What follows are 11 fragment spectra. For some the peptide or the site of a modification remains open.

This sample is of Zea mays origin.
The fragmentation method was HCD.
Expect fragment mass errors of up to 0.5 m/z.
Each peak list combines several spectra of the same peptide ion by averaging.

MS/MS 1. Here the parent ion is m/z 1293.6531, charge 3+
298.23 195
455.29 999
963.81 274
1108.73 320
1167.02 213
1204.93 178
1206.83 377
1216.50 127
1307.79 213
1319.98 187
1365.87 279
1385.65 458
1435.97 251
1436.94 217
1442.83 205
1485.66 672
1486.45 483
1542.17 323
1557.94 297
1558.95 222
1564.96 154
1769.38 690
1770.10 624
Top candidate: ENVPDLEISIIEGHHFVQQEEAGTVNSEILSFLGK
Reliability: 90%
PTMs: none
What each peak is: y21++ = 1167.02 | y11 = 1206.83 | y12 = 1307.79 | y24-H2O++ = 1319.98 | y25++ = 1385.65 | y14 = 1435.97 | y14 M+1 = 1436.94 | y27++ = 1485.66 | y28++ = 1542.17 | y15 = 1564.96 | y32++ = 1769.38

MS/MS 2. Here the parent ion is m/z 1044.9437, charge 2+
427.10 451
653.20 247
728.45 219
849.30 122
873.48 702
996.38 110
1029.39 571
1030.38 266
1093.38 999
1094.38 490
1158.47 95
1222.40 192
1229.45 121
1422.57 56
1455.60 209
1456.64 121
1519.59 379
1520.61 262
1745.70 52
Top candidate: DVEPEPEAEPM[Oxidation]DLTDEEK
Reliability: 90%
PTMs: oxidation on M11
What each peak is: y7 or b8-H2O = 849.30 | y15++ = 873.48 | y8 or b9 = 996.38 | y9 = 1093.38 | y9 M+1 = 1094.38 | y10 or b11-H2O = 1222.40 | y12 = 1422.57 | y13 = 1519.59 | y13 M+1 = 1520.61 | y15 = 1745.70

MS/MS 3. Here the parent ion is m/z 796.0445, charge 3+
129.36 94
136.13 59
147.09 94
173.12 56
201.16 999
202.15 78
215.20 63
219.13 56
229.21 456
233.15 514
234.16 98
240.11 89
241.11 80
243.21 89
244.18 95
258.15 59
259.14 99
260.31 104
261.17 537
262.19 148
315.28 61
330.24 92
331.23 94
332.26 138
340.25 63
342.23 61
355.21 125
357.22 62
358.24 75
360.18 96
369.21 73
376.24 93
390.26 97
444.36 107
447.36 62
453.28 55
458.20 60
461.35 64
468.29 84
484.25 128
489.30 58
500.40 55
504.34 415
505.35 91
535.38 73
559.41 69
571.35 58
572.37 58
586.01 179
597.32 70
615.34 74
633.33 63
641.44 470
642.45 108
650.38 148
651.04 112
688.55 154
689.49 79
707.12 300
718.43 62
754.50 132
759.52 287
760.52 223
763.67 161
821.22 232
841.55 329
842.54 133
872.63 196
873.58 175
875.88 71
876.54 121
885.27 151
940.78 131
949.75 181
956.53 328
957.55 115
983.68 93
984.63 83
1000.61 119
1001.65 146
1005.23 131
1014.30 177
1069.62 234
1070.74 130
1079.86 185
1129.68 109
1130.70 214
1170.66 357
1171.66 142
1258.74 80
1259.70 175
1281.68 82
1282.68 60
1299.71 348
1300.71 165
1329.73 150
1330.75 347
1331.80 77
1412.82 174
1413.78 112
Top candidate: DIMEEQDLLETLDSLHGANSR
Reliability: 99%
PTMs: none
What each peak is: a2 = 201.16 | b2 = 229.21 | y2-H2O = 244.18 | y2 = 262.19 | a3 = 332.26 | b3-H2O = 342.23 | y3-H2O = 358.24 | b3 = 360.18 | y3 = 376.24 | y4 = 447.36 | a4 = 461.35 | b4 = 489.30 | y5 = 504.34 | y5 M+1 = 505.35 | y10++ = 535.38 | y11++ = 586.01 | y6 = 641.44 | y6 M+1 = 642.45 | y12++ or b11-H2O++ = 650.38 | y13++ = 707.12 | a6 = 718.43 | y7 = 754.50 | y14++ = 763.67 | y15++ = 821.22 | y8 = 841.55 | y8 M+1 = 842.54 | y16++ = 885.27 | y17++ = 949.75 | y9 = 956.53 | y9 M+1 = 957.55 | y18-H2O++ = 1005.23 | y18++ = 1014.30 | y10 = 1069.62 | y10 M+1 = 1070.74 | y19++ = 1079.86 | y11 = 1170.66 | y11 M+1 = 1171.66 | y12-H2O = 1281.68 | y12 = 1299.71 | y12 M+1 = 1300.71 | y13 = 1412.82 | y13 M+1 = 1413.78

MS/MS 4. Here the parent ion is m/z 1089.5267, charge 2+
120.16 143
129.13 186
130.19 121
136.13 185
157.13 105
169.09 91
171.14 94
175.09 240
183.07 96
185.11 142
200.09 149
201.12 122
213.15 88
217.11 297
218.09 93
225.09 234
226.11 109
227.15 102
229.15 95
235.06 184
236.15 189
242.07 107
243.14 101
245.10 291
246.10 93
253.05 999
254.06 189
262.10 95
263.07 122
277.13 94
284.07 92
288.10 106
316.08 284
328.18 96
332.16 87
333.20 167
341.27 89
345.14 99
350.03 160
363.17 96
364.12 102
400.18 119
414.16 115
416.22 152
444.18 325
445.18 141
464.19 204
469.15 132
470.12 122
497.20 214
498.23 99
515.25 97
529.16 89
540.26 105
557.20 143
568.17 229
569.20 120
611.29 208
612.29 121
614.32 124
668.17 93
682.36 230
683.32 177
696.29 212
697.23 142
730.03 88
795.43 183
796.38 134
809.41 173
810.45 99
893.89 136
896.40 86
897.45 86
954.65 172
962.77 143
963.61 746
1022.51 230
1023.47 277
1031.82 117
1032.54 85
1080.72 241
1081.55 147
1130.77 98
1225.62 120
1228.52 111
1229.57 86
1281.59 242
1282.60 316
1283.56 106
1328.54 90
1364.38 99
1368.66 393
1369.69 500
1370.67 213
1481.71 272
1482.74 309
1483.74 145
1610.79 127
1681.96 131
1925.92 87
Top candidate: DHPFAQLSGSDN[Deamidated]IIAFTTSR
Reliability: 65%
Runners-up: DHPFAQ[Deamidated]LSGSDNIIAFTTSR (35%)
The fragments leave the site open.
What each peak is for the leading candidate: imm(F) = 120.16 | y1-H2O = 157.13 | y1 = 175.09 | a2 = 225.09 | b2-H2O = 235.06 | y2-NH3 = 245.10 | b2 = 253.05 | y2 = 262.10 | b3-H2O = 332.16 | y3-H2O = 345.14 | b3 = 350.03 | y3 = 363.17 | y4 = 464.19 | a4 = 469.15 | b4 = 497.20 | a5 = 540.26 | b5 = 568.17 | y5 = 611.29 | y6 = 682.36 | b6 = 696.29 | y7 = 795.43 | b7 = 809.41 | b7 M+1 = 810.45 | b8 = 896.40 | y18++ = 963.61 | b10-H2O = 1022.51 | y9 or b10-NH3 = 1023.47 | parent-H2O++ = 1080.72 | y11 = 1225.62 | y12 = 1282.60 | y12 M+1 = 1283.56 | y13 = 1369.69 | y13 M+1 = 1370.67 | y14 = 1482.74 | y14 M+1 = 1483.74 | y15 = 1610.79 | y16 = 1681.96 | y18 = 1925.92

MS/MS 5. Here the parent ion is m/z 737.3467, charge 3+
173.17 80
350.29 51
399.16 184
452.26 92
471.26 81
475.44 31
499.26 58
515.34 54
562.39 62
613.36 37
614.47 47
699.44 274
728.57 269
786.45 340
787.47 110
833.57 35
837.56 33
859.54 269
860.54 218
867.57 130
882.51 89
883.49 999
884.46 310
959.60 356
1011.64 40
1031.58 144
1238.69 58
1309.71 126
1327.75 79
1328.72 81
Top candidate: AGVADMVHTLSSSAPSSGGGHER
Reliability: 60%
What each peak is: y7++ = 350.29 | y7 = 699.44 | y8 = 786.45 | y8 M+1 = 787.47 | y17++ = 833.57 | b9 = 882.51 | y9 = 883.49 | y9 M+1 = 884.46 | b13-H2O = 1238.69 | b14-H2O = 1309.71 | b14 = 1327.75 | y14 = 1328.72

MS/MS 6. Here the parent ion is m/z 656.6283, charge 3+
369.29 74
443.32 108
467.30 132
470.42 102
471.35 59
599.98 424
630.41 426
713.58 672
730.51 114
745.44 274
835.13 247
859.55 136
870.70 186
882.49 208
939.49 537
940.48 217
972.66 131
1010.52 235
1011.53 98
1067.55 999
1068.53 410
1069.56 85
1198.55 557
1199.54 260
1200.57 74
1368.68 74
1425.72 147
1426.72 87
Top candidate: DLAGWGGLMGAGHDYYER
Reliability: 99%
PTMs: none
What each peak is: y3 = 467.30 | y7++ = 470.42 | y10++ = 599.98 | y4 = 630.41 | y13++ = 713.58 | y5 = 745.44 | y15++ = 835.13 | y16++ = 870.70 | y6 = 882.49 | y7 = 939.49 | y7 M+1 = 940.48 | y8 = 1010.52 | y8 M+1 = 1011.53 | y9 = 1067.55 | y9 M+1 = 1068.53 | y10 = 1198.55 | y10 M+1 = 1199.54 | y12 = 1368.68 | y13 = 1425.72 | y13 M+1 = 1426.72

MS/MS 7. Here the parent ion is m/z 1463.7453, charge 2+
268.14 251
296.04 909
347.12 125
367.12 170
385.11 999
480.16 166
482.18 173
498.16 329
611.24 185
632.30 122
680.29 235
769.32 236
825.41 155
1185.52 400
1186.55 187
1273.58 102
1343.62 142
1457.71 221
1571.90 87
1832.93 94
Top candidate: [Acetyl]-ATVAPVVSDLVDFLNASPTAFHAVDEAK
Reliability: 90%
PTMs: acetylation on the N-terminus
What each peak is: b3-H2O = 296.04 | y3 = 347.12 | b4-H2O = 367.12 | b4 = 385.11 | b5 = 482.18 | y6 = 632.30 | b7 = 680.29 | y7 = 769.32 | y11 = 1185.52 | y11 M+1 = 1186.55 | y13 = 1343.62 | y14 = 1457.71 | y17 = 1832.93

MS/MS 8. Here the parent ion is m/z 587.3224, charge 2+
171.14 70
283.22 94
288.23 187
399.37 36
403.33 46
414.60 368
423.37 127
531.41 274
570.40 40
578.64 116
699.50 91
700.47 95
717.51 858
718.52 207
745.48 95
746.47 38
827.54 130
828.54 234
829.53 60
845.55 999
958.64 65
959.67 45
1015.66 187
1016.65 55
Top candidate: ASGIQWDLRK
Reliability: 99%
PTMs: none
Protein: NAD(P)H-quinone oxidoreductase subunit H, chloroplastic (ndhH, P25709)
Residues: 226-235
What each peak is: y3-NH3 = 399.37 | y6-H2O++ = 414.60 | y6++ = 423.37 | y4 = 531.41 | parent-H2O++ = 578.64 | y5-H2O = 699.50 | y5-NH3 = 700.47 | y5 = 717.51 | y5 M+1 = 718.52 | y6-H2O = 827.54 | y6-NH3 = 828.54 | y6-NH3 M+1 = 829.53 | y6 = 845.55 | y7 = 958.64 | y7 M+1 = 959.67 | y8 = 1015.66 | y8 M+1 = 1016.65

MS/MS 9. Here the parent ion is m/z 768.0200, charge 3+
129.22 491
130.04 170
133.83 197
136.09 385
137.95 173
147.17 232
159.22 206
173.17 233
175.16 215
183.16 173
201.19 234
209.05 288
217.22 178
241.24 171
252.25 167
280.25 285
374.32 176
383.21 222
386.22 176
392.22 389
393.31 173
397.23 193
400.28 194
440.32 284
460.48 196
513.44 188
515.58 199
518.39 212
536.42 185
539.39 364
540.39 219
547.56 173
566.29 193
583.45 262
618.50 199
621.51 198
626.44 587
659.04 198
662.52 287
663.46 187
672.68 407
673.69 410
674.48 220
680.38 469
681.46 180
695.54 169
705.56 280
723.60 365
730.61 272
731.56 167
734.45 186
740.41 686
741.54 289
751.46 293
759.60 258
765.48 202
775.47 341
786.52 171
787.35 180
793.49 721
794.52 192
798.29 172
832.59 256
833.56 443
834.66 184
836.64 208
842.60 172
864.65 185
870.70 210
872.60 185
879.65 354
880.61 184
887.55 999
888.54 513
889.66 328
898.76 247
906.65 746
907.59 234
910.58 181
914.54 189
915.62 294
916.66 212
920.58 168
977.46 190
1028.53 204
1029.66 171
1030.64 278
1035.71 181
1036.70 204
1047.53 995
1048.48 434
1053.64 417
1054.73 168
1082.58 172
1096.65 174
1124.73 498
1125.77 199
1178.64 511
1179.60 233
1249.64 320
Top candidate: EEAVHNILFAMC[Carbamidomethyl]FNSFGGMK
Reliability: 99%
PTMs: carbamidomethylation on C12
What each peak is: y1-H2O = 129.22 | y1 = 147.17 | b2-H2O = 241.24 | y4-H2O = 374.32 | y4 = 392.22 | y5 = 539.39 | b5 = 566.29 | y6 = 626.44 | b6 = 680.38 | b6 M+1 = 681.46 | y7 = 740.41 | y7 M+1 = 741.54 | a7 = 765.48 | b7-H2O = 775.47 | b7 = 793.49 | b7 M+1 = 794.52 | y8 = 887.55 | y8 M+1 = 888.54 | b8 = 906.65 | b8 M+1 = 907.59 | y9 = 1047.53 | y9 M+1 = 1048.48 | b9 = 1053.64 | b9 M+1 = 1054.73 | b10 = 1124.73 | b10 M+1 = 1125.77 | y10 = 1178.64 | y10 M+1 = 1179.60 | y11 = 1249.64

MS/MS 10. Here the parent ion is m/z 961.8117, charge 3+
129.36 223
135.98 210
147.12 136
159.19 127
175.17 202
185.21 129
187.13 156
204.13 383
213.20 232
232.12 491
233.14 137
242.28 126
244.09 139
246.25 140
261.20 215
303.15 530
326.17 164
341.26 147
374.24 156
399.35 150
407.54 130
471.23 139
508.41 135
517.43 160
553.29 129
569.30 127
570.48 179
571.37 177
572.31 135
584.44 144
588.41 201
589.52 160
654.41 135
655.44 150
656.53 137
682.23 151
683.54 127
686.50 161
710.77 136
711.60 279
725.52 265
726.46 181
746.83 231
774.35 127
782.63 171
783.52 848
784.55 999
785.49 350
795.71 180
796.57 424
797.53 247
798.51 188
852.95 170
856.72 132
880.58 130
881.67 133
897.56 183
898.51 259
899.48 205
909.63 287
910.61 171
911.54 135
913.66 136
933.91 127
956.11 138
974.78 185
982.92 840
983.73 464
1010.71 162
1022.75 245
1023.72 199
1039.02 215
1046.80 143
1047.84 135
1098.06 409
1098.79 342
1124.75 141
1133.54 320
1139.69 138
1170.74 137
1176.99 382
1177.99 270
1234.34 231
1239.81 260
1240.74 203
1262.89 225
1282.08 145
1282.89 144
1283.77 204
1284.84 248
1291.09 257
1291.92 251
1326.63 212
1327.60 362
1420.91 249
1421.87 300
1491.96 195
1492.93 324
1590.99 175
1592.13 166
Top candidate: C[Carbamidomethyl]AAGGNSATEPYIVAHN[Deamidated]FLLAHATAVAR
Reliability: 85%
Runners-up: C[Carbamidomethyl]AAGGN[Deamidated]SATEPYIVAHNFLLAHATAVAR (15%)
The fragments leave the site open.
PTMs: carbamidomethylation on C1 and deamidation on N17
What each peak is for the leading candidate: y1 = 175.17 | a2 = 204.13 | b2 = 232.12 | y2 = 246.25 | b3 = 303.15 | y5 = 517.43 | y6 = 588.41 | y13++ = 711.60 | y7 = 725.52 | y8 = 796.57 | y8 M+1 = 797.53 | y9 = 909.63 | y9 M+1 = 910.61 | parent-H2O+++ = 956.11 | y18++ = 982.92 | y10 = 1022.75 | y10 M+1 = 1023.72 | y20++ = 1098.06 | y21++ = 1133.54 | b22-H2O++ = 1139.69 | y22++ = 1176.99 | y23++ = 1234.34 | y24++ = 1262.89 | y12 = 1284.84 | y13 = 1421.87 | y14 = 1492.93

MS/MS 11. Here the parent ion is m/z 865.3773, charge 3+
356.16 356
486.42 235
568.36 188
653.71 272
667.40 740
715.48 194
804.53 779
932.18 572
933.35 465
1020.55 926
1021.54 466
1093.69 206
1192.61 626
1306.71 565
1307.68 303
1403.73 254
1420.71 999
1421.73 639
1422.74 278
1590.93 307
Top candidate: DSNGQTENSAAVNNTASEHFMVDR
Reliability: 90%
PTMs: none
What each peak is: b4-H2O = 356.16 | y11++ = 653.71 | y5 = 667.40 | b7-NH3 = 715.48 | y6 = 804.53 | y17++ = 932.18 | y8 = 1020.55 | y8 M+1 = 1021.54 | y10 = 1192.61 | y11 = 1306.71 | y11 M+1 = 1307.68 | y12-NH3 = 1403.73 | y12 = 1420.71 | y12 M+1 = 1421.73 | y14 = 1590.93